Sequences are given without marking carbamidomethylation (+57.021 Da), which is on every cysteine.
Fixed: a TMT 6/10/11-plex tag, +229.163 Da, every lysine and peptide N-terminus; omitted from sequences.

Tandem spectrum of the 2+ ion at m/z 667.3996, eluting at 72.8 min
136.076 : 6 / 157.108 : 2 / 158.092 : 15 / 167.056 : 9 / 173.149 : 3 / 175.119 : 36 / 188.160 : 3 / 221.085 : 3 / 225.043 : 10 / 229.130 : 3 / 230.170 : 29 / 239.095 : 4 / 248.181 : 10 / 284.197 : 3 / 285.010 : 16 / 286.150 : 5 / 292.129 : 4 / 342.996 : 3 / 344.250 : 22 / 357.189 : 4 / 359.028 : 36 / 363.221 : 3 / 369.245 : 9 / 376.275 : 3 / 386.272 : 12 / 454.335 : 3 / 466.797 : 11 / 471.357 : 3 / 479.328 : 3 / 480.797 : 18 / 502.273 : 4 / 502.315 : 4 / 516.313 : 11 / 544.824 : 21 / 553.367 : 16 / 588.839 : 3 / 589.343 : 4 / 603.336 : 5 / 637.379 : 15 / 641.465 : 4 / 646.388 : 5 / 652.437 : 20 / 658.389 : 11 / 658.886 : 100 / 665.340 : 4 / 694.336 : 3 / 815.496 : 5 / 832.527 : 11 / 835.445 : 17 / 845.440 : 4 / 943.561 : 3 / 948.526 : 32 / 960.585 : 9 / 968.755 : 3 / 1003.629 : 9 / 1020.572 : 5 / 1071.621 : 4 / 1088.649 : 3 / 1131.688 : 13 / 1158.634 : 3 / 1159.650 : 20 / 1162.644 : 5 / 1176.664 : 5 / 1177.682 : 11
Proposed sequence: RLAVYQAGAR
Estimated probability: 99%
Formula: C56[13C]4H101N18[15N]O15; Calculated mass: 1332.7829 Da; Matched intensity: 61%; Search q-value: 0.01; Source protein: Apolipoprotein E (APOE, P02649); Taxon: Homo sapiens
Peak identities:
- immonium Y, 136.076
- y1-18, 157.108
- y1-17, 158.092
- y1, 175.119
- y2-17, 229.130
- intact tag, 230.170
- internal LAV, 284.197
- y3-17, 286.150
- internal YQ, 292.129
- y4-17, 357.189
- b1, 386.272
- a2, 471.357
- b6^2+, 480.797
- y5, 502.273
- b7^2+, 516.313
- b8^2+, 544.824
- b3-17, 553.367
- b4-17, 652.437
- precursor-18^2+, 658.389
- precursor-17^2+, 658.886
- y6, 665.340
- b5-17, 815.496
- b5, 832.527
- y8, 835.445
- b6-17, 943.561
- y9, 948.526
- b6, 960.585
- b8-17, 1071.621
- b8, 1088.649

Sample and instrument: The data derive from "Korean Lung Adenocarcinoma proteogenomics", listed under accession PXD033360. Origin (species): Homo sapiens. Proteolysis was carried out with trypsin. The instrument in this experiment was Q Exactive; ions were fragmented by HCD.